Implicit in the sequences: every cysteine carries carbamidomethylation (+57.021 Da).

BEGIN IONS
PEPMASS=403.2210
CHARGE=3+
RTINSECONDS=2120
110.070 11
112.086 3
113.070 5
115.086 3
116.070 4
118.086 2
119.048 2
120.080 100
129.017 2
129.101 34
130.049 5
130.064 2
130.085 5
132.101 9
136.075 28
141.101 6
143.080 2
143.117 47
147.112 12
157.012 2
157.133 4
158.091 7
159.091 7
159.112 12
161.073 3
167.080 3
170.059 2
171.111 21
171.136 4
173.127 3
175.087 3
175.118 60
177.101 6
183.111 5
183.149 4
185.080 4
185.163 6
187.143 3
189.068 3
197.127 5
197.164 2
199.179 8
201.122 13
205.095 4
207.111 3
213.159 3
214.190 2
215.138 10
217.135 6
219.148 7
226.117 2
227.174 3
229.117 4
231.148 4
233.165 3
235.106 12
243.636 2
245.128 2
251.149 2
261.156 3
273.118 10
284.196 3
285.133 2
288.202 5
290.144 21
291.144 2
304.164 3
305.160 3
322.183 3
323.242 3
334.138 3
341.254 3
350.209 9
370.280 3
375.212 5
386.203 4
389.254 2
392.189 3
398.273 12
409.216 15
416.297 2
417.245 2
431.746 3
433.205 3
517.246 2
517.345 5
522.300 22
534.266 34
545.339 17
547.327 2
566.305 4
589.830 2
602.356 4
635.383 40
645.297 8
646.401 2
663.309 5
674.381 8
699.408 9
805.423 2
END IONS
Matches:
1) KLVGFEMIDR | very high, 99%
Modified residues: none | Molecular formula: C54H90N14O15S | Calculated mass: 1206.6431 Da | Bonds covered: 7 of 9 | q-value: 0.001 | Precursor neutral mass: 1206.641 Da | Residues whose order the peaks leave open: K1-V3
Ion assignments: imm. R-NH3 (112.086); imm. F (120.080); y1-NH3 (158.091); y1 (175.118); a2 (214.190); y2-NH3 (273.118); y2 (290.144); internal VGF (304.164); b3-H2O (323.242); internal GFE (334.138); b3 (341.254); a4 (370.280); y3-NH3 (386.203); b4 (398.273); internal LVGF (417.245); internal VGFE (433.205); a5 (517.345); y4 (534.266); b5 (545.339); y5-H2O (645.297); y5 (663.309); b6 (674.381); b7 (805.423)

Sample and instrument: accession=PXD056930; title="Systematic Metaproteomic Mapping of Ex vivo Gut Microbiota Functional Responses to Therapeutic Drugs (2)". Sample details: organism: human gut metagenome; material: feces (ex vivo cultured gut microbiota). The protein sample was treated with trypsin for digestion. Instrument: Orbitrap Exploris 480; fragmentation: HCD.